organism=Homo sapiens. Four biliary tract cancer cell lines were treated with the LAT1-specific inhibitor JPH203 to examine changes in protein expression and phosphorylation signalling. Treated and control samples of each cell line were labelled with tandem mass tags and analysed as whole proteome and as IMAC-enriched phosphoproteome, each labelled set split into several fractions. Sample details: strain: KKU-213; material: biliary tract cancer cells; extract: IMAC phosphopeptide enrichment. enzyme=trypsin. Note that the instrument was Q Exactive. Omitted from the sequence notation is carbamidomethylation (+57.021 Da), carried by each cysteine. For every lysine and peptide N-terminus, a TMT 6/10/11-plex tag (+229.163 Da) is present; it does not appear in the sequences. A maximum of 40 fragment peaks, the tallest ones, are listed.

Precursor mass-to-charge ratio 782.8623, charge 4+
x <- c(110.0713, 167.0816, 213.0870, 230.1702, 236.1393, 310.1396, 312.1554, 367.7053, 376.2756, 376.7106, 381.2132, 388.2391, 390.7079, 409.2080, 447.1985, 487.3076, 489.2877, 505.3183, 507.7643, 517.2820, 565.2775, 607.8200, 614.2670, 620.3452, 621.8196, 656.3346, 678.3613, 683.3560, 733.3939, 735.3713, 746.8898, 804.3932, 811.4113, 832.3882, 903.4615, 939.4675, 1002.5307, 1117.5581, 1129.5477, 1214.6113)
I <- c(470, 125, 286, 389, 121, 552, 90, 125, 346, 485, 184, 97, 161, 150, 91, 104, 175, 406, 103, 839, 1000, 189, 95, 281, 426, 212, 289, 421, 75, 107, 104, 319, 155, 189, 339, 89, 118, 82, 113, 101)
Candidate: TGEPS(+79.97)PPHDILHEPPDVVS(+79.97)DDEK, 99%
Modified residues: phosphorylation on S5 and phosphorylation on S19; Formula: C124[13C]8H206N30[15N]2O51P2; Calculated mass: 3127.4194 Da; Mass error: +0.2 ppm; Explained intensity: 83%; Bonds covered: 7 of 22; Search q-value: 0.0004; From protein: RalA-binding protein 1 (RALBP1, Q15311)
Assigned peaks: 376.2756 -> y1 +K; 505.3183 -> y2 +E; 620.3452 -> y3 +D; 735.3713 -> y4 +D; 388.2391 -> b2 +TG; 517.2820 -> b3 +E; 614.2670 -> b9^2; 487.3076 -> y2-H2O; 804.3932 -> y5-H3PO4; 903.4615 -> y6-H3PO4; 1002.5307 -> y7-H3PO4; 1117.5581 -> y8-H3PO4; 1214.6113 -> y9-H3PO4; 656.3346 -> y10-H3PO4^2; 683.3560 -> b5-H3PO4; 507.7643 -> b8-H3PO4^2; 1129.5477 -> b9-H3PO4; 565.2775 -> b9-H3PO4^2; 621.8196 -> b10-H3PO4^2; 678.3613 -> b11-H3PO4^2; 746.8898 -> b12-H3PO4^2; 811.4113 -> b13-H3PO4^2; 489.2877 -> a3; 213.0870 -> internal-PD; 310.1396 -> internal-PPD; 312.1554 -> internal-PDV; 409.2080 -> internal-PPDV; 447.1985 -> internal-PPHD; 110.0713 -> imm. H; 230.1702 -> whole tag